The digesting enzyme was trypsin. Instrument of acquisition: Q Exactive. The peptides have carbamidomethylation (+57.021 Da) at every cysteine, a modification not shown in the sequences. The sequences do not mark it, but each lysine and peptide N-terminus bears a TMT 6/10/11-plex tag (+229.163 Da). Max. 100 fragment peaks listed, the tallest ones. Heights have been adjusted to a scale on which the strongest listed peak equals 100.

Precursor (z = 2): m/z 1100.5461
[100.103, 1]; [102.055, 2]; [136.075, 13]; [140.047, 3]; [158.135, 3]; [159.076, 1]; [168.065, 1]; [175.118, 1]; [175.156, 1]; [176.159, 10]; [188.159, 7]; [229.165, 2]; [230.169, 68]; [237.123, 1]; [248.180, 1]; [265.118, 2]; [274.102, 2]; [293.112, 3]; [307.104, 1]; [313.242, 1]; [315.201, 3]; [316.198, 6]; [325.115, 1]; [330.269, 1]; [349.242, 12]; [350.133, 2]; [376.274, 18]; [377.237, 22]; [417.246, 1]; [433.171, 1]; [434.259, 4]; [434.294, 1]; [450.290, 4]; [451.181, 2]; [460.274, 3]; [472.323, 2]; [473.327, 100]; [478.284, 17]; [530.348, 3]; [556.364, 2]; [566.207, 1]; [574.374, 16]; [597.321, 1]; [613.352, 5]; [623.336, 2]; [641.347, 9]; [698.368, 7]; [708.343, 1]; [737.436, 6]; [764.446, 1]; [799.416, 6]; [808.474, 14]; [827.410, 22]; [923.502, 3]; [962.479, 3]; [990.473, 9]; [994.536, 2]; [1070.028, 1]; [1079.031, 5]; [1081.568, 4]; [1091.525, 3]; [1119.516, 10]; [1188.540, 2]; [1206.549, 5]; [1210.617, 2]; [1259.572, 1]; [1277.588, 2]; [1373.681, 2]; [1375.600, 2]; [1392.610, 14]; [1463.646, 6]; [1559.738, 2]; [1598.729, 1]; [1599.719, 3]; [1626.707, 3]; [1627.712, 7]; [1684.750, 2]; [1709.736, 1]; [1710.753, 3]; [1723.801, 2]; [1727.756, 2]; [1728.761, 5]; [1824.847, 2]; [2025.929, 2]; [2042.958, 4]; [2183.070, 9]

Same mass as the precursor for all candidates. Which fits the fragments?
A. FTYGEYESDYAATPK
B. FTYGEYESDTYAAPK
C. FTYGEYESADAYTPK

FTYGEYESADAYTPK (C).

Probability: 0.99
Fragment ions: 473.327 y2; 230.169 intact tag; 827.410 b5; 377.237 b1; 376.274 y1; 478.284 b2; 574.374 y3; 808.474 y5; 1392.610 b10; 136.075 Imm-Y; 349.242 a1; 1119.516 b7; 641.347 b3; 990.473 b6; 698.368 b4; 799.416 a5; 737.436 y4; 1463.646 b11; 613.352 a3; 1206.549 b8; 450.290 a2; 1081.568 y8; 923.502 y6; 293.112 int(EY); 1626.707 b12; 962.479 a6; 1091.525 a7; 460.274 b2-H2O; 623.336 b3-H2O; 274.102 int(SAD); 1277.588 b9; 556.364 y3-H2O; 350.133 int(YGE); 1727.756 b13; 1210.617 y9; 265.118 int(TY); 994.536 y7; 1188.540 b8-H2O; 1373.681 y10; 102.055 Imm-E; 451.181 int(TYGE); 1559.738 y12; 237.123 int(TY-CO); 1259.572 b9-H2O; 159.076 int(SA); 1709.736 b13-H2O